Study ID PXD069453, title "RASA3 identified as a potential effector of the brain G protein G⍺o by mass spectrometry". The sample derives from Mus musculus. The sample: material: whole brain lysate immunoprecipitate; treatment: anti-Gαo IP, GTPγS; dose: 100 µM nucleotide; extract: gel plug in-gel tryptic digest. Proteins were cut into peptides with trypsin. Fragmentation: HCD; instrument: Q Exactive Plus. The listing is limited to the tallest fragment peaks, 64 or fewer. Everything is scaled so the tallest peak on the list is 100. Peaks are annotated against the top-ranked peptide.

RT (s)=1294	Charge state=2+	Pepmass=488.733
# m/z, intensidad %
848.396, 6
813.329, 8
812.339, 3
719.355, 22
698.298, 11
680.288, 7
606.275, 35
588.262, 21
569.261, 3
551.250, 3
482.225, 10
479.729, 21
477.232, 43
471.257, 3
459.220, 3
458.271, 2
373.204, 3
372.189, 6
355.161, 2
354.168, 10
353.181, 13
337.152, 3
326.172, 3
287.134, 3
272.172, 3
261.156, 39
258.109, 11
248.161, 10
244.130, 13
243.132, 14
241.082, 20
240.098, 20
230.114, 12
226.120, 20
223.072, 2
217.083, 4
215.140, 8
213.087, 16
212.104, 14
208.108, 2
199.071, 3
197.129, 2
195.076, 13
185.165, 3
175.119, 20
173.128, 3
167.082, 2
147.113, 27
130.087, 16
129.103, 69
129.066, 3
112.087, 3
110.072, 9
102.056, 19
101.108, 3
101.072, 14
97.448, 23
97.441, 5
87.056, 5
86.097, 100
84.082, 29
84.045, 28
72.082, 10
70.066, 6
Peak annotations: y1 +K = 147.113 | y2 +N = 261.156 | y4 +SE = 477.232 | y5 +E = 606.275 | y6 +L = 719.355 | y7 +E = 848.396 | b2 +QE = 258.109 | y1-H2O = 129.103 | y1-NH3 = 130.087 | y2-NH3 = 244.130 | y3-H2O = 372.189 | y4-H2O = 459.220 | y5-H2O = 588.262 | b2-H2O = 240.098 | b2-NH3 = 241.082 | b3-H2O = 353.181 | b3-NH3 = 354.168 | b4-H2O = 482.225 | b5-H2O = 569.261 | b6-H2O = 698.298 | b7-H2O = 812.339 | b7-NH3 = 813.329 | a1 = 101.072 | a2 = 230.114 | prec-H2O^2 = 479.729 | internal ES-H2O = 199.071 | internal ES = 217.083 | imm. E-H2O = 84.045 | imm. K-NH3 = 84.082 | imm. L/I = 86.097 | imm. N = 87.056 | imm. K = 101.108 | imm. E = 102.056
Possible sequences: {"QELESENK": "firm, 99%"}
Mods: none; Explained intensity: 75%; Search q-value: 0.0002; Precursor neutral mass: 975.451 Da